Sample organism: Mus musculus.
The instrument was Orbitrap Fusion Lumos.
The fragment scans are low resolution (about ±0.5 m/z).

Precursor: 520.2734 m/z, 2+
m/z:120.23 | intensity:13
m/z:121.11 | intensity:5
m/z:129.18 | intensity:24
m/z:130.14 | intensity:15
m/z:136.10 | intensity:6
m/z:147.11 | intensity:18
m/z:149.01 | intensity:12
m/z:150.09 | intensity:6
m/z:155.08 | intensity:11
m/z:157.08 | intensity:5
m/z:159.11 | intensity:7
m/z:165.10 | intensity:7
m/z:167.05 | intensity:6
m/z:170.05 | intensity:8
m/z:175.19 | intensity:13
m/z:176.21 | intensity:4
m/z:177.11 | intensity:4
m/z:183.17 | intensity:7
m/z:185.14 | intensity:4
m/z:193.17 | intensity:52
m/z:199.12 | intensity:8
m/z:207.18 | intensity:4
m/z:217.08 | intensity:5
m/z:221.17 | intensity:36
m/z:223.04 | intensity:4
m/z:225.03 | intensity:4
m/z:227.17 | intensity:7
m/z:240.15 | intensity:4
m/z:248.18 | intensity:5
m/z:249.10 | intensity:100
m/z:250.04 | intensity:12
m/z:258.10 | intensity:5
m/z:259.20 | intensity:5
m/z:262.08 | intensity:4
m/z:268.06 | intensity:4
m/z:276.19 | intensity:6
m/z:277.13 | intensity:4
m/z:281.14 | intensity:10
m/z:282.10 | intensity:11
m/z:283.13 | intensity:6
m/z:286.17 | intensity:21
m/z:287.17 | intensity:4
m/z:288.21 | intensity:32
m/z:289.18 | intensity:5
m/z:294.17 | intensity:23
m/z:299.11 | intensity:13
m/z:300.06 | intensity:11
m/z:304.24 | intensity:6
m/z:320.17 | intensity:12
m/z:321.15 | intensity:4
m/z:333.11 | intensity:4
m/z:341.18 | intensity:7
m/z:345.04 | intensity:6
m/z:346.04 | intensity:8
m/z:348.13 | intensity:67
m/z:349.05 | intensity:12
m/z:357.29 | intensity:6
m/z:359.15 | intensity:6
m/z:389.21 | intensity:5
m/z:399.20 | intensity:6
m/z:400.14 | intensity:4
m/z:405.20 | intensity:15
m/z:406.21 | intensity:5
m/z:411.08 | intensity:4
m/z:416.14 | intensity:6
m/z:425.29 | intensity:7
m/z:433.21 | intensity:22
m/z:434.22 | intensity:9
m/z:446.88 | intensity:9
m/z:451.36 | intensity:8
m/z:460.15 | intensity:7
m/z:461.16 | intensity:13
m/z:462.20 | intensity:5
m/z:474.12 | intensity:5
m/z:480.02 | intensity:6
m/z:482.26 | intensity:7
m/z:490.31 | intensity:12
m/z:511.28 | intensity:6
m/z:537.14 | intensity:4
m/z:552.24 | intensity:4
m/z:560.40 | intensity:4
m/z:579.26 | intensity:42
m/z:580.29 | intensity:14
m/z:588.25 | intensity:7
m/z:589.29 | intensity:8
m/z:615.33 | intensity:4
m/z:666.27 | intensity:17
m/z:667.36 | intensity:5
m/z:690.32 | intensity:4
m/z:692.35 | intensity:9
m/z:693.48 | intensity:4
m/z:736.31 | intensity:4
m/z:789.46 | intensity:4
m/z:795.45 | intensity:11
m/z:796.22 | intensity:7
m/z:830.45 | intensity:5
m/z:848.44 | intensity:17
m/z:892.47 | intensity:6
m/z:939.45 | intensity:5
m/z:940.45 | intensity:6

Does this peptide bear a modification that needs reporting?
Yes - ammonia loss on the N-terminus.

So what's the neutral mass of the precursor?
Take the m/z, subtract 1.00728, multiply what remains by 2, and you get 1038.532 Da.

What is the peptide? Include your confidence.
{"(-nh3)-QHVIPGMFK": "very strong"}

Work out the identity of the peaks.
y1 147.11 | y2 294.17 | y3 425.29 | y4 482.26 | y5 579.26 | y6 692.35 | b2 249.10 | b3 348.13 | b4 461.16 | b6 615.33 | y2-H2O 276.19 | a2 221.17 | a3 320.17 | a4 433.21 | b4 iso1 462.20 | y5 iso1 580.29 | y6 iso1 693.48

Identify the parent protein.
Cytoplasmic aconitate hydratase (Aco1, P28271), residues 602 to 610.

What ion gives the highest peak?
m/z: 249.10 | Ion: b2 | Description: the first 2 residues (QH), charge 1+